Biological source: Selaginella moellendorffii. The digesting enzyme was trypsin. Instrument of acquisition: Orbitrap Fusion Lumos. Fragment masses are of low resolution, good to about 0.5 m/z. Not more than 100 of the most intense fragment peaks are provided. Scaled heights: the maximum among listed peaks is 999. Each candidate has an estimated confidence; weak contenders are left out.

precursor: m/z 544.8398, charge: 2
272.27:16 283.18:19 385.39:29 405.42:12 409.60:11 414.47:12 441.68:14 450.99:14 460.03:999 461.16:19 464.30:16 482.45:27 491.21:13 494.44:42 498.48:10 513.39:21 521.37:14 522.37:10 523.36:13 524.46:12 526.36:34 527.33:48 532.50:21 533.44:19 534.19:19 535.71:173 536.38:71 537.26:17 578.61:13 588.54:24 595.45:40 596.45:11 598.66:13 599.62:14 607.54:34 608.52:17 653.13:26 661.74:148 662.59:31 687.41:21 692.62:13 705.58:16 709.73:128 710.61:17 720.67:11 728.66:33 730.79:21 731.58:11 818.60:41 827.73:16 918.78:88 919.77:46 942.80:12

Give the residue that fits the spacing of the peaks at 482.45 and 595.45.
The match is leucine or isoleucine (L/I): gap 113.00, residue mass 113.08.

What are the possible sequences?
* GLPTLLFVTK [very high, 98%]

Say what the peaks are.
y8++ 460.03; precursor-H2O++ 535.71; y8 918.78; y8 13C 919.77; y4 494.44; b6 595.45; y5 607.54; b5 482.45; y5 13C 608.52; b6 13C 596.45

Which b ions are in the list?
b5 and b6.

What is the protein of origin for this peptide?
Thioredoxin domain-containing protein (SELMODRAFT_182565, D8RQF8), residues 92 to 101.

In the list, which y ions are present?
y4, y5 and y8.

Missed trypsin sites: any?
None were missed.